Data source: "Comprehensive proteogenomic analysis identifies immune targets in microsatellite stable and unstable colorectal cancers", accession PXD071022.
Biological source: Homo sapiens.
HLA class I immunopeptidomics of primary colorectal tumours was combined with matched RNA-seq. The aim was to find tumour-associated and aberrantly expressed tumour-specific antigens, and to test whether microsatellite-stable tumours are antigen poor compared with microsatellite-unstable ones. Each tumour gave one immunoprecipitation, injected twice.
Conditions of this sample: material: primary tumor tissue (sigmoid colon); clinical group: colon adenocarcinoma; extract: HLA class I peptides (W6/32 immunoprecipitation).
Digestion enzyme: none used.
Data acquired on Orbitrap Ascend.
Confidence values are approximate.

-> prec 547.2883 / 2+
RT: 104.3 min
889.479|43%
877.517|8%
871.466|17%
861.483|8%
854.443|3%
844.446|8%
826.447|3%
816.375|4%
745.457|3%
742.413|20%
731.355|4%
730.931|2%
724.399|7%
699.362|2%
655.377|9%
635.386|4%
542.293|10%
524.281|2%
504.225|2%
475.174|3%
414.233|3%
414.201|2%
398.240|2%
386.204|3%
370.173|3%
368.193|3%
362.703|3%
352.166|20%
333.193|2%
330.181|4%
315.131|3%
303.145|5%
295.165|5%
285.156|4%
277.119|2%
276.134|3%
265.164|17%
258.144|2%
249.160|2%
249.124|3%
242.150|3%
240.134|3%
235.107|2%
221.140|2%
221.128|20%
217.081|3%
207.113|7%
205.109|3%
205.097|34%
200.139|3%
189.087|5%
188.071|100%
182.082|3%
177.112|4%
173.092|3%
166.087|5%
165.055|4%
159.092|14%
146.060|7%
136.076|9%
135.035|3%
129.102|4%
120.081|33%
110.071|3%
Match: KEQGVLSFW
Confidence: 99%
Other candidates: none found
Elemental formula: C52H76N12O14
Monoisotopic mass: 1092.5604 Da
Matched intensity: 48%
Backbone bonds with an ion: 6 of 8
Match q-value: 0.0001
Precursor neutral mass: 1092.562 Da
Residues the ladder does not order: K1-E2, G4-V5
What each peak is:
889.479|43% = b8
877.517|8% = ?
871.466|17% = b8-H2O
861.483|8% = a8
854.443|3% = ?
844.446|8% = ?
826.447|3% = ?
816.375|4% = ?
745.457|3% = ?
742.413|20% = b7
731.355|4% = ?
730.931|2% = ?
724.399|7% = b7-H2O
699.362|2% = ?
655.377|9% = b6
635.386|4% = ?
542.293|10% = b5
524.281|2% = b5-H2O
504.225|2% = ?
475.174|3% = ?
414.233|3% = ?
414.201|2% = internal EQGV
398.240|2% = internal QGVL
386.204|3% = b3
370.173|3% = ?
368.193|3% = b3-H2O
362.703|3% = b7-H2O²⁺
352.166|20% = y2
333.193|2% = ?
330.181|4% = ?
315.131|3% = internal EQG
303.145|5% = ?
295.165|5% = ?
285.156|4% = internal QGV
277.119|2% = ?
276.134|3% = ?
265.164|17% = ?
258.144|2% = b2
249.160|2% = ?
249.124|3% = ?
242.150|3% = ?
240.134|3% = b2-H2O
235.107|2% = internal SF
221.140|2% = ?
221.128|20% = ?
217.081|3% = ?
207.113|7% = internal SF-CO
205.109|3% = ?
205.097|34% = y1
200.139|3% = ?
189.087|5% = ?
188.071|100% = ?
182.082|3% = ?
177.112|4% = ?
173.092|3% = ?
166.087|5% = ?
165.055|4% = ?
159.092|14% = imm(W)
146.060|7% = ?
136.076|9% = ?
135.035|3% = ?
129.102|4% = ?
120.081|33% = imm(F)
110.071|3% = ?